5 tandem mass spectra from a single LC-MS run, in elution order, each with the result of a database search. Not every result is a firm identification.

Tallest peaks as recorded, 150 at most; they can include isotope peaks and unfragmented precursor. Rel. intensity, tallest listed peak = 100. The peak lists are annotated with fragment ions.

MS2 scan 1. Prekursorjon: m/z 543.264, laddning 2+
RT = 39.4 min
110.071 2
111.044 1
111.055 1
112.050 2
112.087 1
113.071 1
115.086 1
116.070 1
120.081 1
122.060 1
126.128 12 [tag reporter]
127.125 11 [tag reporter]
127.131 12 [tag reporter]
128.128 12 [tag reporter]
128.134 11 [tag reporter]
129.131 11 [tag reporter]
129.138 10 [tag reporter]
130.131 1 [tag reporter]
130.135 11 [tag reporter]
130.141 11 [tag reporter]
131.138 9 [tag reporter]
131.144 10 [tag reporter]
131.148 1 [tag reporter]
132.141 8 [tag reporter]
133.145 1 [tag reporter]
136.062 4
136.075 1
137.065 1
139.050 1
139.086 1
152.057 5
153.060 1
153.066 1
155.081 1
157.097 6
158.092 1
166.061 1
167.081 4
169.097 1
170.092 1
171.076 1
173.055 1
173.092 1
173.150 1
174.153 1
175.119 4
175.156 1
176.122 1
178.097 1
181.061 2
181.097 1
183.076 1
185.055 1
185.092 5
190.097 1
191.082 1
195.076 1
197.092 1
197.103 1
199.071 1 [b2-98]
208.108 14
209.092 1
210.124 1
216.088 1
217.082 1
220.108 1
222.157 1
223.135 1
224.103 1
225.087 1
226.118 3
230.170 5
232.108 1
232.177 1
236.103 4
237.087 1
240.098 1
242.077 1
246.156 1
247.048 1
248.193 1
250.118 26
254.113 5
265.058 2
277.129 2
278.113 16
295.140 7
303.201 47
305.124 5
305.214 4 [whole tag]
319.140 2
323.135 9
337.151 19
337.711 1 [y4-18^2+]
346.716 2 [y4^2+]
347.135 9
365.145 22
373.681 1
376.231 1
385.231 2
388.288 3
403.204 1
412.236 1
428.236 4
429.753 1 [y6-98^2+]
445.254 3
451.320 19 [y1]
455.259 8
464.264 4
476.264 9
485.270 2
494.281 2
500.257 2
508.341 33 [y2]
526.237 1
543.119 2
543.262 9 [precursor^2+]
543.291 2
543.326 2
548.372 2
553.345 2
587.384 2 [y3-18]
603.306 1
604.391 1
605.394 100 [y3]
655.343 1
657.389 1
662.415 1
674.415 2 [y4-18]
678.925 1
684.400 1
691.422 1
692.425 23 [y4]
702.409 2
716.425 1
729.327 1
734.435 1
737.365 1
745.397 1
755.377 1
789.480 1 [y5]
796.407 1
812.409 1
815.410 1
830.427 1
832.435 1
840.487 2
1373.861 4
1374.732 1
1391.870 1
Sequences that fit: {"(ac)-SS(ph)PSPGK(tmtpro)": "98%"}

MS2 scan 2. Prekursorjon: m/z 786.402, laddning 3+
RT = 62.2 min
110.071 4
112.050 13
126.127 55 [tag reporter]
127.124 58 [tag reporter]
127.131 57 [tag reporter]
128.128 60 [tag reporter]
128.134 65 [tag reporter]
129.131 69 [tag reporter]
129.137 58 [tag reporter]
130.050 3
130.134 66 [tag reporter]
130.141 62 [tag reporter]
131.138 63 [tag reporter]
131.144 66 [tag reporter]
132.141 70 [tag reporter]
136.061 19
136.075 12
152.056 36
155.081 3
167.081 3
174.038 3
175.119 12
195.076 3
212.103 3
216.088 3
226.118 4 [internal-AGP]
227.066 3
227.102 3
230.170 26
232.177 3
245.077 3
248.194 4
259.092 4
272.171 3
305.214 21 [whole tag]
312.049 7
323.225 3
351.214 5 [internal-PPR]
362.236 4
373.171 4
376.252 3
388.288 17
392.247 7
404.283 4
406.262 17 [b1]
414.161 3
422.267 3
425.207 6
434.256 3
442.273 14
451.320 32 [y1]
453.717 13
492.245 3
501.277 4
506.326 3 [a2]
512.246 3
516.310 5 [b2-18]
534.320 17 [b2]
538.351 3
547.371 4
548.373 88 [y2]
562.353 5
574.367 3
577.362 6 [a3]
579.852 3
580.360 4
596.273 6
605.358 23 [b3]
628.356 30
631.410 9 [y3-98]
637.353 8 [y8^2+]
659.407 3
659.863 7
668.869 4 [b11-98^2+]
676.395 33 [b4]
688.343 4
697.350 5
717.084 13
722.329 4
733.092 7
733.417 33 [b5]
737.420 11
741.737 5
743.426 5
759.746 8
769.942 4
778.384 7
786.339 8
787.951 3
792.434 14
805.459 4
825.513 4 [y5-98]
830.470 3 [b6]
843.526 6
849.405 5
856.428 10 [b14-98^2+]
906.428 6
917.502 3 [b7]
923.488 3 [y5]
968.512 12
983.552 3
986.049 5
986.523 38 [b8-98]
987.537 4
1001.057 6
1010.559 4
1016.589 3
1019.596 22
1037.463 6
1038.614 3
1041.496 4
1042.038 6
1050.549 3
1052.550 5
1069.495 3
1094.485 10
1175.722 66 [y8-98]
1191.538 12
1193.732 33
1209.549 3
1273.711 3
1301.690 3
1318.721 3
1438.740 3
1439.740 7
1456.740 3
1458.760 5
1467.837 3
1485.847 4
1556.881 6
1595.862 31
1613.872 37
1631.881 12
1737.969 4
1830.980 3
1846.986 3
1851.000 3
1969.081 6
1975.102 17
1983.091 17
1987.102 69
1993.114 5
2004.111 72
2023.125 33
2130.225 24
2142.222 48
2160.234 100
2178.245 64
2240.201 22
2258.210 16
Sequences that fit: {"(tmtpro)-TQAAGPSS(ph)PPRPPT(ph)PK(tmtpro)": "85%", "(tmtpro)-TQAAGPS(ph)SPPRPPT(ph)PK(tmtpro)": "10%"}
The peaks do not settle the modification site.

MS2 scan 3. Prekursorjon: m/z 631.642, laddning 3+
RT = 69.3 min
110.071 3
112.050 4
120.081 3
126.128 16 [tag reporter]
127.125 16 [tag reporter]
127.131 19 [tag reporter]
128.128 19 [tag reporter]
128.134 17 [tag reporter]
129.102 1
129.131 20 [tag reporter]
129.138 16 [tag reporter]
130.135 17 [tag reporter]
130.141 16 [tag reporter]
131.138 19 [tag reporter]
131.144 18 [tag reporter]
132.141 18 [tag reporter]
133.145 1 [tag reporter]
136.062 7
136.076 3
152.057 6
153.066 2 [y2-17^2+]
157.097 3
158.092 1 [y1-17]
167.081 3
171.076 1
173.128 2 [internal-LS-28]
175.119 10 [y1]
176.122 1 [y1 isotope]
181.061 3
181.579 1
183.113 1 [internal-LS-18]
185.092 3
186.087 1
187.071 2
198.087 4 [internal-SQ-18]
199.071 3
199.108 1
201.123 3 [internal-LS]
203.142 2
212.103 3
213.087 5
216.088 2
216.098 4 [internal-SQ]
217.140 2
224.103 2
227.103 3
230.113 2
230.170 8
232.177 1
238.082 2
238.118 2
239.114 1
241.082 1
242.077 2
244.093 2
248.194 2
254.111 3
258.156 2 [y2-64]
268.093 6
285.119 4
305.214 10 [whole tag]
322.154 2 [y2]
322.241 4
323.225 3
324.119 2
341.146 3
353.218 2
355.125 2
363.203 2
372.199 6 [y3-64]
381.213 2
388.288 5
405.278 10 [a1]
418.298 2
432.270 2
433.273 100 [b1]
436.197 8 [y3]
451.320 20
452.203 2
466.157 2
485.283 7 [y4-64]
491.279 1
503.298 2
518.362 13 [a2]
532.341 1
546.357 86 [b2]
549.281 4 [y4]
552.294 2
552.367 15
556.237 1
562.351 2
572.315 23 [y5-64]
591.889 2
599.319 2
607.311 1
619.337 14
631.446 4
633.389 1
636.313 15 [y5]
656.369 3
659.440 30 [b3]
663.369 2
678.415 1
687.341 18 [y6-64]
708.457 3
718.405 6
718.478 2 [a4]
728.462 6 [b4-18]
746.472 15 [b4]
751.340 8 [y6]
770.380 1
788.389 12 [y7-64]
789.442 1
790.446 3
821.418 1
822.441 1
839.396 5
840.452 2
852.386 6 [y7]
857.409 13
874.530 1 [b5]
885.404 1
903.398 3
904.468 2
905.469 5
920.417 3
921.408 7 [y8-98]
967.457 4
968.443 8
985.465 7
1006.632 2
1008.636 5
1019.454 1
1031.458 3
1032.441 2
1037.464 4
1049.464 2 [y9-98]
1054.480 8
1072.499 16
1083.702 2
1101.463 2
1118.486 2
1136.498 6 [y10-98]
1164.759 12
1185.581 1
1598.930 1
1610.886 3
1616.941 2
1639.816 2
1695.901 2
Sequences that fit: {"(tmtpro)-QILSQS(ph)TDSLNM(ox)R": "95%"}

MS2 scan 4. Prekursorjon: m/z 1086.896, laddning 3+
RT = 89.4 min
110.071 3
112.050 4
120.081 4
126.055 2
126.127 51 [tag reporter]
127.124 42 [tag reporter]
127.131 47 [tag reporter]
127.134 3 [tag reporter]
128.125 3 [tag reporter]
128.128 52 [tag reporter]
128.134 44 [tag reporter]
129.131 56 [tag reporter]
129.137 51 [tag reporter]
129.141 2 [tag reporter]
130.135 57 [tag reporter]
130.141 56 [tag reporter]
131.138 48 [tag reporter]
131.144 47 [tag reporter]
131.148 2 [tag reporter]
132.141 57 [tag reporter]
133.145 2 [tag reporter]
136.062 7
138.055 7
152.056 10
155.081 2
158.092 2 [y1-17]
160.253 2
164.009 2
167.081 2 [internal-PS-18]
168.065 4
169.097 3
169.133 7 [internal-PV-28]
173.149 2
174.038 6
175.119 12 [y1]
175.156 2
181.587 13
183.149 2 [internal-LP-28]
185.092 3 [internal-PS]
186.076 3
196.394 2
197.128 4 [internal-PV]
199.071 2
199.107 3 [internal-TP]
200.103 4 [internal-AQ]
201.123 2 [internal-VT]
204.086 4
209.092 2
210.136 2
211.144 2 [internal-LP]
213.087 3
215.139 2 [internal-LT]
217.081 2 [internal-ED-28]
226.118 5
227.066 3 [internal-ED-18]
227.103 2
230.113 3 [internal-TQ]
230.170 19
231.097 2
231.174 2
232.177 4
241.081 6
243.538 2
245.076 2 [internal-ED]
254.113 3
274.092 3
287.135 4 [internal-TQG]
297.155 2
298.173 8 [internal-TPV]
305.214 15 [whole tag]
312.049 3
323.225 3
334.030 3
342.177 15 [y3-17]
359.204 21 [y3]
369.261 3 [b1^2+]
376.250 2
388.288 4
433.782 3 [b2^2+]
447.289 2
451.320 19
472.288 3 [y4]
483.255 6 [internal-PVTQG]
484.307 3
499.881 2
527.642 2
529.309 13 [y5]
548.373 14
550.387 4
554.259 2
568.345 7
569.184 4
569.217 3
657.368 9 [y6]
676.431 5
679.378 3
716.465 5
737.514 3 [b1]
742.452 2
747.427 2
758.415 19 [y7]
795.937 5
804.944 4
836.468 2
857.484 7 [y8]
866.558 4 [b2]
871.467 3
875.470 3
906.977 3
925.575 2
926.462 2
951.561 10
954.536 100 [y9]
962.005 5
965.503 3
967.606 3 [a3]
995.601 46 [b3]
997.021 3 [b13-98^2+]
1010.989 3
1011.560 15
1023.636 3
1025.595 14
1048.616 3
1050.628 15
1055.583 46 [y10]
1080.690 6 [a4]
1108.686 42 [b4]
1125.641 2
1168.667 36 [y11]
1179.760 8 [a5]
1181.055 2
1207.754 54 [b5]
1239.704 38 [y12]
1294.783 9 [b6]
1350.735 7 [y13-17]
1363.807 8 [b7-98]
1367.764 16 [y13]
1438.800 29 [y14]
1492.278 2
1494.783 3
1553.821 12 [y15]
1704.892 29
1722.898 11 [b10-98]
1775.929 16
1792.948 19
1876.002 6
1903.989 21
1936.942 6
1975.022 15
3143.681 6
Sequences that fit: {"(tmtpro)-K(tmtpro)EELVSS(ph)EDDAQALTPVTQGLPSR": "98%"}

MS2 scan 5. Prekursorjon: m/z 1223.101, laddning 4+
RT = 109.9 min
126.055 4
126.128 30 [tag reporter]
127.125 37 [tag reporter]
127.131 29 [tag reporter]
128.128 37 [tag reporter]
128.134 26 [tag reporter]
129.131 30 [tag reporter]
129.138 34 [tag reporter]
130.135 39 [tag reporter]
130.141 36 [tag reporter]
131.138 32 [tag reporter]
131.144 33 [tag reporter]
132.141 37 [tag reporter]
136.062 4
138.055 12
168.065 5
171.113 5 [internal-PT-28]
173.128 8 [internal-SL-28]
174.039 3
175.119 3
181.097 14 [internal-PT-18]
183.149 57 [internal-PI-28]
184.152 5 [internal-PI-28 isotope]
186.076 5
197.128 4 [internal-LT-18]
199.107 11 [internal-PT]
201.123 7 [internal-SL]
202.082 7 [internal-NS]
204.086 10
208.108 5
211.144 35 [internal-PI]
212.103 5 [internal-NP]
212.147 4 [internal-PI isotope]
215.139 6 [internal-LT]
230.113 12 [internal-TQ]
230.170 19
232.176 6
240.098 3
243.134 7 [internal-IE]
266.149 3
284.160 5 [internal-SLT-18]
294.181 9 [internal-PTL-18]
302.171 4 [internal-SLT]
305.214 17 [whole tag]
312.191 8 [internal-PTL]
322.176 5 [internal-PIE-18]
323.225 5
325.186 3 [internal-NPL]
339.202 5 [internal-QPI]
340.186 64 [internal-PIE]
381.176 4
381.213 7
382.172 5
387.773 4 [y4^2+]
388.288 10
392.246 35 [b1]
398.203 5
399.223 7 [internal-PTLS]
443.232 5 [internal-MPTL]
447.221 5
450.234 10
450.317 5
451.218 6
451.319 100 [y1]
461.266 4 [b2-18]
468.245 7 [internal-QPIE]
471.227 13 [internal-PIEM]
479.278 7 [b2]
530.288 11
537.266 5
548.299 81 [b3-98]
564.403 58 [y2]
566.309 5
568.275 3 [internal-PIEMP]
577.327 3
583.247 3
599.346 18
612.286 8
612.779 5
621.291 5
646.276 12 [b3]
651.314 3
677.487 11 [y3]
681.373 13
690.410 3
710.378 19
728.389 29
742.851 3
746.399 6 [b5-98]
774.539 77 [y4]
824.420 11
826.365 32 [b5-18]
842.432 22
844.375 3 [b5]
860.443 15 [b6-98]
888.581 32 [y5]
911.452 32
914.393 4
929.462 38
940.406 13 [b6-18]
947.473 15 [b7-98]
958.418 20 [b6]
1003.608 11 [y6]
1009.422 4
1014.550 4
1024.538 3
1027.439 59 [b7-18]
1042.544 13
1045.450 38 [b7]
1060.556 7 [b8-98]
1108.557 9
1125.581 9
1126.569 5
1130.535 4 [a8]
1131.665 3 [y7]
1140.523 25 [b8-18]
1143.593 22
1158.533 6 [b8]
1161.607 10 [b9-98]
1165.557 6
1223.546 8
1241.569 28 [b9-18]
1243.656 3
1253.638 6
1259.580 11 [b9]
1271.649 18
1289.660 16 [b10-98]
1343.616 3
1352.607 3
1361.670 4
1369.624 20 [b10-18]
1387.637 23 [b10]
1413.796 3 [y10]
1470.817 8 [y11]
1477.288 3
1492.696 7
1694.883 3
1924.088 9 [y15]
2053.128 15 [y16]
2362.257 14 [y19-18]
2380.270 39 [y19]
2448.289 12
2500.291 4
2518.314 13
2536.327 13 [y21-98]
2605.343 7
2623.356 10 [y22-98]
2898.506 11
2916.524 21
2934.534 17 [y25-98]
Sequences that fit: {"(tmtpro)-SSS(ph)PTNSLTQPIEMPTLSSS(ph)PTEERPTVGPGQQDNPLLK(tmtpro)": "65%", "(tmtpro)-SSS(ph)PTNSLTQPIEMPTLSS(ph)SPTEERPTVGPGQQDNPLLK(tmtpro)": "10%", "(tmtpro)-SSS(ph)PTNSLTQPIEMPTLSSSPT(ph)EERPTVGPGQQDNPLLK(tmtpro)": "10%", "(tmtpro)-SSS(ph)PTNSLTQPIEMPTLS(ph)SSPTEERPTVGPGQQDNPLLK(tmtpro)": "5%"}
The peaks do not settle the modification site.

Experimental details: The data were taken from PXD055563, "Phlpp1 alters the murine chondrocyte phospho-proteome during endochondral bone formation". Sample: Mus musculus. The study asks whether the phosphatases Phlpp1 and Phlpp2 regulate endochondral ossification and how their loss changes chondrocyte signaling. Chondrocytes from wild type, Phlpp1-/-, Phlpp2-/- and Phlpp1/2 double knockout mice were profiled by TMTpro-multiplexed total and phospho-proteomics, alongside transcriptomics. Recorded for this sample: material: chondrocytes; extract: phosphopeptide enriched (Fe-NTA); fraction: 06. Proteolytic enzyme: trypsin. Instrument | Orbitrap Fusion Lumos.